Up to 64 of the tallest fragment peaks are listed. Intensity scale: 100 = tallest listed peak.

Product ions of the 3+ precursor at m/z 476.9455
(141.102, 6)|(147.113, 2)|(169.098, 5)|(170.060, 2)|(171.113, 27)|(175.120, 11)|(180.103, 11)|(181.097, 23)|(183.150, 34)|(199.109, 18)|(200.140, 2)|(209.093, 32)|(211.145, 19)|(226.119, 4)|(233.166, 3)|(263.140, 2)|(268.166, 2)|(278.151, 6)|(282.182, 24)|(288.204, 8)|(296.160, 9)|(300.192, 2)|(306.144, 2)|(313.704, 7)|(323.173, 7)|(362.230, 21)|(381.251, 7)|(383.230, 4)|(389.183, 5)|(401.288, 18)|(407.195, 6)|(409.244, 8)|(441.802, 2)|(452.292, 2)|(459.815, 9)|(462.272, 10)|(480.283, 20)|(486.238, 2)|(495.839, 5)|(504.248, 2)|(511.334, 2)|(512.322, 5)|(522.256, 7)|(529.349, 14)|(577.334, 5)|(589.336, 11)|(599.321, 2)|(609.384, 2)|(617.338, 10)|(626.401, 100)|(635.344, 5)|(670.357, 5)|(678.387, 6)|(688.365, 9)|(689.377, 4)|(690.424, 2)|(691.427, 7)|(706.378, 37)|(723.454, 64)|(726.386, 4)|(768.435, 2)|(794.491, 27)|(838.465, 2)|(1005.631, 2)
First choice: EPPTPIAPPQLLR 99%
Modified residues: none; Molecular formula: C66H109N17O18; Monoisotopic mass: 1427.8136 Da; Precursor mass error: +0.7 ppm; Matched intensity: 77%; Bonds covered: 8 of 12; Organism: Homo sapiens; Observed mass: 1427.815 Da; Residues whose order the peaks leave open: E1-P5
Fragment matches:
(141.102, 6) (internal AP-CO)|(147.113, 2) (?)|(169.098, 5) (internal AP)|(170.060, 2) (?)|(171.113, 27) (?)|(175.120, 11) (y1)|(180.103, 11) (?)|(181.097, 23) (?)|(183.150, 34) (internal PI-CO)|(199.109, 18) (a2)|(200.140, 2) (?)|(209.093, 32) (b2-H2O)|(211.145, 19) (internal PI)|(226.119, 4) (internal PQ)|(233.166, 3) (?)|(263.140, 2) (?)|(268.166, 2) (?)|(278.151, 6) (?)|(282.182, 24) (internal PIA)|(288.204, 8) (y2)|(296.160, 9) (a3)|(300.192, 2) (?)|(306.144, 2) (b3-H2O)|(313.704, 7) (y5(2+))|(323.173, 7) (internal PPQ)|(362.230, 21) (y6(2+))|(381.251, 7) (?)|(383.230, 4) (internal TPIA)|(389.183, 5) (?)|(401.288, 18) (y3)|(407.195, 6) (b4-H2O)|(409.244, 8) (internal PTPI)|(441.802, 2) (?)|(452.292, 2) (?)|(459.815, 9) (?)|(462.272, 10) (?)|(480.283, 20) (internal PTPIA)|(486.238, 2) (?)|(495.839, 5) (?)|(504.248, 2) (b5-H2O)|(511.334, 2) (y4-H2O)|(512.322, 5) (y4-NH3)|(522.256, 7) (b5)|(529.349, 14) (y4)|(577.334, 5) (internal PPTPIA)|(589.336, 11) (?)|(599.321, 2) (?)|(609.384, 2) (?)|(617.338, 10) (b6-H2O)|(626.401, 100) (y5)|(635.344, 5) (b6)|(670.357, 5) (?)|(678.387, 6) (a7)|(688.365, 9) (b7-H2O)|(689.377, 4) (?)|(690.424, 2) (?)|(691.427, 7) (?)|(706.378, 37) (b7)|(723.454, 64) (y6)|(726.386, 4) (?)|(768.435, 2) (?)|(794.491, 27) (y7)|(838.465, 2) (?)|(1005.631, 2) (?)

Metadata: Material from Homo sapiens was analysed. The digesting enzyme was trypsin. Fragmented using HCD.